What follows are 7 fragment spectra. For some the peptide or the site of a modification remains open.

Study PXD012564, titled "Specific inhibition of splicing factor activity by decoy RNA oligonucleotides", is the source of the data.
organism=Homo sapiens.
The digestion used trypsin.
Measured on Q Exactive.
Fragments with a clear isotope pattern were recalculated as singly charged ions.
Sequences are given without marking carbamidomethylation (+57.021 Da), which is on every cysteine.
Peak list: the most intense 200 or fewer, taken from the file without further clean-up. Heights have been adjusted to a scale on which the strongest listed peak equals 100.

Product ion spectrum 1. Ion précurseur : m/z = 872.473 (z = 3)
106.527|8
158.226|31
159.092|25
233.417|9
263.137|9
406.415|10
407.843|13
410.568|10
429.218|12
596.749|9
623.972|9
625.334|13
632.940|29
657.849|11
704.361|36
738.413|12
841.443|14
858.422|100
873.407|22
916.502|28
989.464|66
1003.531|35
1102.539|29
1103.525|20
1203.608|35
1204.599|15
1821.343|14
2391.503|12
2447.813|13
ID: IPGLEHASIEGPIANLSVLGTEELR
ID confidence: 0.60
Alternative assignments: none close
Ions assigned:
mz,ion
657.85,b13²⁺
704.36,y6
841.44,b17-H2O²⁺
916.50,y8
1003.53,y9

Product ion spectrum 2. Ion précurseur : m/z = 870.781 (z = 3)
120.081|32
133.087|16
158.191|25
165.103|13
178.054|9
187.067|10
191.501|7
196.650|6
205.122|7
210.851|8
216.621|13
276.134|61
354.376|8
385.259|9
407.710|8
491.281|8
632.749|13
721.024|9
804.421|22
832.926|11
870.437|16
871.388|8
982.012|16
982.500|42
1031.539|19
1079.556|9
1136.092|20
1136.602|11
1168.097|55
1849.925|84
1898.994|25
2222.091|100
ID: FQLCVLGQNAQTM(ox)AYNITPLRR
ID confidence: 0.90
Alternative assignments: none close
Residues the ladder does not order: F1-Q2, G7-Q8, N9-R22
Ions assigned:
mz,ion
120.08,Imm-F
276.13,b2
832.93,y14²⁺
982.01,y17²⁺
1031.54,y18²⁺
1136.09,y20-CH4SO²⁺
1136.60,y20-CH4SO²⁺ M+1
1168.10,y20²⁺
1849.93,y16
2222.09,y19

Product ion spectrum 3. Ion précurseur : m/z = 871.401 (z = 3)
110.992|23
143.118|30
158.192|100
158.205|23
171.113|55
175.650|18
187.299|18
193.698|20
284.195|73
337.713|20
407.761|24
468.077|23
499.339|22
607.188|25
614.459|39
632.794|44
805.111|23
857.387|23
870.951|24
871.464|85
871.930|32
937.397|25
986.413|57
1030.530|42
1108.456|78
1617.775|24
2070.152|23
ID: AVLIDEVCTMNDGPHSALYTM(ox)MK
ID confidence: 0.25
Alternative assignments: AVLIDEVCTMNDGPHSALYTMM(ox)K 0.20; AVLIDEVCTM(ox)NDGPHSALYTMMK 0.15
The fragments leave the site open.
Ions assigned for the leading candidate:
mz,ion
143.12,a2
171.11,b2
284.20,b3
986.41,y17²⁺
1108.46,y19²⁺

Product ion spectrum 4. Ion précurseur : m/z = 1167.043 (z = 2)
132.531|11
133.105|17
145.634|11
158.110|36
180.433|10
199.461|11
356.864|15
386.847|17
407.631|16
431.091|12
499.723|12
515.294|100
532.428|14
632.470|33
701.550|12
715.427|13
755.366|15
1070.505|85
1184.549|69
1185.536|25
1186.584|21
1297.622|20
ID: VTFSEDDEIINPEDVDPSVGR
ID confidence: 0.60
Alternative assignments: none close
Ions assigned:
mz,ion
515.29,y5
1070.51,y10
1184.55,y11
1297.62,y12

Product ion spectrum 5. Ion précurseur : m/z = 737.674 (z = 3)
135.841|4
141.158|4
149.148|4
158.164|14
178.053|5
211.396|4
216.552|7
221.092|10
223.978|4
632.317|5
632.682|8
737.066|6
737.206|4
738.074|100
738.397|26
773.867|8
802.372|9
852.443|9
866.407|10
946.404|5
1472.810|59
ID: GYVCGAGPGEGPAADPLHQAMR
ID confidence: 0.90
Alternative assignments: none close
Residues the ladder does not order: G1-Y2, G5-A6, P8-E10, G11-D15, P16-R22
Ions assigned:
mz,ion
221.09,b2
632.32,y12²⁺
773.87,y15²⁺
802.37,y16²⁺
852.44,y7
866.41,y18²⁺
946.40,y19²⁺

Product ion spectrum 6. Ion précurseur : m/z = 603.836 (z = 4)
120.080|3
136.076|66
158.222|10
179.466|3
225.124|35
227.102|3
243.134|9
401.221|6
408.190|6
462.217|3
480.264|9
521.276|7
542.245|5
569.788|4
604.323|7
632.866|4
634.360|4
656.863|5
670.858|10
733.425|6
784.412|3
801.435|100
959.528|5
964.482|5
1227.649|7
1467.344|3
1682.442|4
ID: LSAEHKEFITALIPEVILCTK
ID confidence: 0.90
Alternative assignments: none close
Residues the ladder does not order: L1-A11, P14-E15, C19-K21
Ions assigned:
mz,ion
120.08,Imm-F
408.19,y3
480.26,y8²⁺
521.28,y4
569.79,b10-H2O²⁺
634.36,y5
670.86,b12²⁺
733.43,y6
959.53,y8
1227.65,b11

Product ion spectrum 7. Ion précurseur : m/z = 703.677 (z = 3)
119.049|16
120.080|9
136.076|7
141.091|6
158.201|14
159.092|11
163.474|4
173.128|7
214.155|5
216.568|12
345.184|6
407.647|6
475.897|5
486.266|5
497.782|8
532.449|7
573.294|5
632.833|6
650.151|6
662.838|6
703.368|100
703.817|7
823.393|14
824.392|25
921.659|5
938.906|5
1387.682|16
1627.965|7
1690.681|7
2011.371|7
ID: TLQLDEDVLCVSYSPNQK
ID confidence: 0.60
Alternative assignments: none close
Ions assigned:
mz,ion
136.08,Imm-Y
486.27,y4
573.29,y5
823.39,y7